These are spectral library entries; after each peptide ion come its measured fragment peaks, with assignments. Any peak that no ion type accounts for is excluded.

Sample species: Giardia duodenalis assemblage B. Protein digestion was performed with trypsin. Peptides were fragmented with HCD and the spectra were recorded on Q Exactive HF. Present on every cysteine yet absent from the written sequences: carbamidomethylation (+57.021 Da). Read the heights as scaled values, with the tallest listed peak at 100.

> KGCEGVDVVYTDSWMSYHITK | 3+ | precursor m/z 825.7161
217.082 / 6 (int. TD)
237.124 / 7 (int. YT-CO)
246.124 / 5 (int. SW-CO)
248.160 / 23 (y2)
251.150 / 9 (int. HI)
265.118 / 9 (int. YT)
274.118 / 9 (int. SW)
361.245 / 12 (y3)
362.135 / 7 (int. YTD-H2O)
373.661 / 6 (b7(2+))
380.145 / 7 (int. YTD)
475.202 / 6 (b4)
498.303 / 21 (y4)
519.202 / 7 (int. MSYH)
524.752 / 6 (y8-NH3(2+))
631.285 / 13 (b6)
661.364 / 11 (y5)
746.313 / 49 (b7)
748.405 / 40 (y6)
817.385 / 8 (a8)
845.382 / 77 (b8)
862.425 / 11 (y7-NH3)
879.437 / 41 (y7)
916.452 / 6 (a9)
926.434 / 8 (b9-H2O)
944.451 / 100 (b9)
1065.514 / 28 (y8)
1107.520 / 21 (b10)
1152.551 / 24 (y9)
1208.581 / 6 (b11)
1267.581 / 25 (y10)
1323.570 / 8 (b12)
1350.608 / 6 (y11-H2O)
1368.610 / 31 (y11)
1392.602 / 9 (b13-H2O)
1410.605 / 12 (b13)
1531.682 / 18 (y12)
Confidence: 99%

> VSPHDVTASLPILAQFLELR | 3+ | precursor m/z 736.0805
175.119 / 24 (y1)
183.149 / 64 (int. LP-CO)
185.128 / 7 (int. LA)
200.103 / 7 (int. AQ)
211.144 / 53 (int. LP)
288.203 / 34 (y2)
313.186 / 5 (int. LAQ)
324.228 / 22 (int. LPI)
350.145 / 9 (int. PHD)
395.265 / 6 (int. PILA)
417.247 / 23 (y3)
530.331 / 22 (y4)
536.247 / 8 (b5)
552.786 / 9 (b11(2+))
600.365 / 9 (y10(2+))
635.316 / 15 (b6)
677.399 / 43 (y5)
718.353 / 7 (b7-H2O)
787.436 / 5 (y6-H2O)
788.432 / 12 (y6-NH3)
789.387 / 11 (b8-H2O)
805.457 / 47 (y6)
807.396 / 14 (b8)
876.499 / 100 (y7)
894.432 / 23 (b9)
1007.514 / 29 (b10)
1102.660 / 20 (y9)
1199.713 / 69 (y10)
1217.660 / 10 (b12)
Confidence: 99%

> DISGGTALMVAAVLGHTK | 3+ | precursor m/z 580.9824
129.102 / 5 (y1-H2O)
143.118 / 2 (int. VA-CO)
147.113 / 3 (y1)
157.133 / 4 (int. AL-CO)
171.113 / 2 (int. VA)
185.129 / 4 (int. AL)
201.123 / 100 (a2)
202.082 / 2 (int. SGG)
229.118 / 15 (b2)
245.132 / 2 (int. LM)
248.162 / 2 (y2)
287.137 / 3 (int. GGTA)
303.128 / 2 (int. SGGT)
385.222 / 3 (y3)
424.229 / 3 (y4-H2O)
442.241 / 6 (y4)
555.324 / 8 (y5)
570.337 / 2 (y11(2+))
654.393 / 7 (y6)
725.426 / 8 (y7)
778.450 / 4 (y8-H2O)
779.443 / 2 (y8-NH3)
796.467 / 18 (y8)
895.536 / 15 (y9)
1026.576 / 16 (y10)
1139.658 / 6 (y11)
1210.693 / 4 (y12)
Confidence: 99%